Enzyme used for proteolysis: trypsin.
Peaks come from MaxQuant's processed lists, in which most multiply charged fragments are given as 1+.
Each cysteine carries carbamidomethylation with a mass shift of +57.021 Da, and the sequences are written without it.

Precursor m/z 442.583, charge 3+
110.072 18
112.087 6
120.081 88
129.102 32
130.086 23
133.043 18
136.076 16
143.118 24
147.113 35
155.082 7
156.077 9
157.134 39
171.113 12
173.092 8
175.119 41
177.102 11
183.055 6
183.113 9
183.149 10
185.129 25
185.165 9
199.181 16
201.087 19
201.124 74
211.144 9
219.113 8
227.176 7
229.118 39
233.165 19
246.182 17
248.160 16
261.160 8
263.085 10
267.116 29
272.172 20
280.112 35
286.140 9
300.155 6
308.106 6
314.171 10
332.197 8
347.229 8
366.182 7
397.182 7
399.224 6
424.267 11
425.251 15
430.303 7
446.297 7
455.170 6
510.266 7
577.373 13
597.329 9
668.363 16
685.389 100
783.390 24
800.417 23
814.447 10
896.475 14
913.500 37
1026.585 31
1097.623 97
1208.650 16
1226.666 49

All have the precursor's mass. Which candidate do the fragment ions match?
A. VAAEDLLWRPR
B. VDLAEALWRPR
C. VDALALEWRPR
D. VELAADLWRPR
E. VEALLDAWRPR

Which one? E, VEALLDAWRPR. Matched b and y fragment ions: 4 for A, 4 for B, 5 for C, 6 for D and 10 for E.

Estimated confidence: 99%
Peak identities: 112.09 is imm(R-NH3) | 157.13 is int(AL-CO) | 173.09 is int(EA-CO) | 175.12 is y1 | 185.13 is int(AL) | 199.18 is int(LL-CO) | 201.09 is int(EA) | 201.12 is a2 | 227.18 is int(LL) | 229.12 is b2 | 272.17 is y2 | 300.16 is b3 | 314.17 is int(EAL) | 597.33 is y4-NH3 | 668.36 is y5-NH3 | 685.39 is y5 | 783.39 is y6-NH3 | 800.42 is y6 | 896.48 is y7-NH3 | 913.50 is y7 | 1026.59 is y8 | 1097.62 is y9 | 1208.65 is y10-H2O | 1226.67 is y10